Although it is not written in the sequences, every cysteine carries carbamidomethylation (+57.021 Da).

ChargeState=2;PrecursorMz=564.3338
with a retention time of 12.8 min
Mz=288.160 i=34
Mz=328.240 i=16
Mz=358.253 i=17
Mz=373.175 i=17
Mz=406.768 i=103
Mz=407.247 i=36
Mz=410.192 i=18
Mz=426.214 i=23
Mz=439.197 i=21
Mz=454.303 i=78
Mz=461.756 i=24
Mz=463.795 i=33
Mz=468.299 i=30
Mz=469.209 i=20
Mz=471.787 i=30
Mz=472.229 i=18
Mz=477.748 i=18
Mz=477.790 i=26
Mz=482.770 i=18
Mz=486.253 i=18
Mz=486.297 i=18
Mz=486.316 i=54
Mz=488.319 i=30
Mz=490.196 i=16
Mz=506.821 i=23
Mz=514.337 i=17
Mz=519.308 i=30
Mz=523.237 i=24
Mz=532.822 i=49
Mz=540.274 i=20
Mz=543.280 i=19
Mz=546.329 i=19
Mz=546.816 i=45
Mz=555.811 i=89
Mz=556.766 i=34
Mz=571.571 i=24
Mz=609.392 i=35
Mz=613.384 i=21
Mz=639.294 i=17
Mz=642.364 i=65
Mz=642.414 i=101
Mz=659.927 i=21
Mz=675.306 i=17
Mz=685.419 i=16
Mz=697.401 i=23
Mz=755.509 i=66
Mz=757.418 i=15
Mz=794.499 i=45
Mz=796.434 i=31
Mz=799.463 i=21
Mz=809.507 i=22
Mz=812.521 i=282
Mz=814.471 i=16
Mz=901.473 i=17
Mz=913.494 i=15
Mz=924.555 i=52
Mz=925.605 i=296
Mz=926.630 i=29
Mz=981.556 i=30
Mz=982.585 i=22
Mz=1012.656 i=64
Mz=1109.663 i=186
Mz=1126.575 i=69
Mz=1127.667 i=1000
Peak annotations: 1127.667 (prec), 925.605 (y9), 812.521 (y8), 406.768 (y8++), 642.414 (y6), 555.811 (prec-NH3++), 755.509 (y7), 642.364 (b6), 288.160 (a3), 796.434 (b8), 981.556 (b10), 506.821 (y10++), 486.297 (y5), 482.770 (b10-NH3++), 486.253 (b5), 373.175 (b4)
First choice: N[+0.9840]SIGIRPGKGK - 99%
Formula: C48H86N16O15; Theoretical neutral mass: 1126.6459 Da; Mass error: +6.4 ppm; Matched intensity: 59%; Bond coverage: 8 of 10; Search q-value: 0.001; Neutral mass: 1126.653 Da; Residues the ladder does not order: P7-G8, K9-G10

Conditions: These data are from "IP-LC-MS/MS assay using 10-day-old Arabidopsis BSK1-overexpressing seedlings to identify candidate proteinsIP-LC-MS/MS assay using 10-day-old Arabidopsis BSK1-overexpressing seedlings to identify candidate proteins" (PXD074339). Species sampled: Arabidopsis thaliana. Conditions of this sample: material: seedlings; time: 10 days; extract: anti-GFP immunoprecipitation. Protein digestion was performed with trypsin. Fragmentation by CID; spectra measured on timsTOF Pro.